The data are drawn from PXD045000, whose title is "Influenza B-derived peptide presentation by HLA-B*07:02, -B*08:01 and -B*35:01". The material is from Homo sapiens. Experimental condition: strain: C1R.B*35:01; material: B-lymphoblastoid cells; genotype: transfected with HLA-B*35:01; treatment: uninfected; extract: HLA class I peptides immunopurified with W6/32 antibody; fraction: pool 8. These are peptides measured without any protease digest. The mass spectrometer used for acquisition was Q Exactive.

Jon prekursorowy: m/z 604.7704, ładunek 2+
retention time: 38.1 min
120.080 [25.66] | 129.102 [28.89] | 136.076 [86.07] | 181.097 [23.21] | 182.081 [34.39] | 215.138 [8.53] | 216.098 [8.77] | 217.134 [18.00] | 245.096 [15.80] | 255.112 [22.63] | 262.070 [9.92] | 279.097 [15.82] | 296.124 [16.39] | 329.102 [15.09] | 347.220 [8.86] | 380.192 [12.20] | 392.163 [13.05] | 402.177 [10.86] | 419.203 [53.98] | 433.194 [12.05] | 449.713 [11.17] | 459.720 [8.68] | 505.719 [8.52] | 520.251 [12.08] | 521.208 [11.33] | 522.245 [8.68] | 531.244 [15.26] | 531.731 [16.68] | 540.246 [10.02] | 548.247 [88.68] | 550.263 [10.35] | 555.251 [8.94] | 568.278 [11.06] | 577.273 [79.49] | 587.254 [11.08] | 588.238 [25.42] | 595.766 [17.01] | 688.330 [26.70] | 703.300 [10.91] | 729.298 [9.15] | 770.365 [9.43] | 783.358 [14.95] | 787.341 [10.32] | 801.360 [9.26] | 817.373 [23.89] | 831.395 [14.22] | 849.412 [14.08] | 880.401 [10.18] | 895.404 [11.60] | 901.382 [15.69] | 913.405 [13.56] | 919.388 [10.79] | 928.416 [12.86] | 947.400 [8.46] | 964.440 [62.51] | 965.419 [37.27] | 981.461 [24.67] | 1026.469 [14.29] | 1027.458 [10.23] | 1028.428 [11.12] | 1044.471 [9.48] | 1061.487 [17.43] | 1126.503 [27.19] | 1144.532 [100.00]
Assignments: y1 +Y = 182.08, y2 +N = 296.12, y5 +KYT = 688.33, y6 +E = 817.37, y7 +F = 964.44, y8 +P = 1061.49, y8^2+ = 531.24, b2 +M(ox)P = 245.10, b3 +F = 392.16, b4 +E = 521.21, b7 +KYT = 913.41, b8 +N = 1027.46, y2-NH3 = 279.10, y8-NH3 = 1044.47, y8-H2O^2+ = 522.25, b2-CH4SO = 181.10, b7-CH4SO = 849.41, b7-H2O = 895.40, b8-NH3^2+ = 505.72, precursor-H2O^2+ = 595.77, internal-FEKY = 568.28, imm F = 120.08, imm Y = 136.08
Putative IDs:
1. M(ox)PFEKYTNY, firm, 99%
Modifications: oxidation on M1
Calculated monoisotopic mass: 1207.5220 Da
Error: +3.5 ppm
Backbone bonds with an ion: 6 of 8
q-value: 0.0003
Protein match: Tyrosine-protein kinase Tec (TEC, P42680)
Position in protein: 564-572
Species: Homo sapiens
Measured neutral mass: 1207.526 Da
Stretches of unproven order: K5-T7